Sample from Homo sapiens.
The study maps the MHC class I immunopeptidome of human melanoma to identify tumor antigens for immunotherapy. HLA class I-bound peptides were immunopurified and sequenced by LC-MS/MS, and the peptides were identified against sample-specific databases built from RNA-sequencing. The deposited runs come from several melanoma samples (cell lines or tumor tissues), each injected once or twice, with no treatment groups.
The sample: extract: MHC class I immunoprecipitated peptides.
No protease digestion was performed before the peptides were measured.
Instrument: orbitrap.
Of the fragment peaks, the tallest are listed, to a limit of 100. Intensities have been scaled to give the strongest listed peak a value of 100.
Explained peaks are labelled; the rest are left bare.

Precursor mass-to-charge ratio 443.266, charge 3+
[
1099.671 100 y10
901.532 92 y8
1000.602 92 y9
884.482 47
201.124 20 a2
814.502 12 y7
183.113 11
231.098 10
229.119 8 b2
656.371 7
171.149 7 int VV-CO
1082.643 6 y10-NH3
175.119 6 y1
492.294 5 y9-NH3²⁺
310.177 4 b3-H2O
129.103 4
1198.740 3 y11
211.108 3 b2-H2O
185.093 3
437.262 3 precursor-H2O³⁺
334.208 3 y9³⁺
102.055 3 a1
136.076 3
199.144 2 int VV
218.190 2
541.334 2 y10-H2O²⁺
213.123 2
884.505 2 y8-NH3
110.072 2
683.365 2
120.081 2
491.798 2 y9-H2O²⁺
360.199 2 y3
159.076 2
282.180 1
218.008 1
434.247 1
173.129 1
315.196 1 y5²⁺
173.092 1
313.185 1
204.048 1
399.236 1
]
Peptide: EVVVSGKLRGQR (0.99)
PTMs: none | Chemical formula: C56H102N20O17 | Matched intensity: 78% | Cleavages seen: 8 of 11 | Protein's organism: Homo sapiens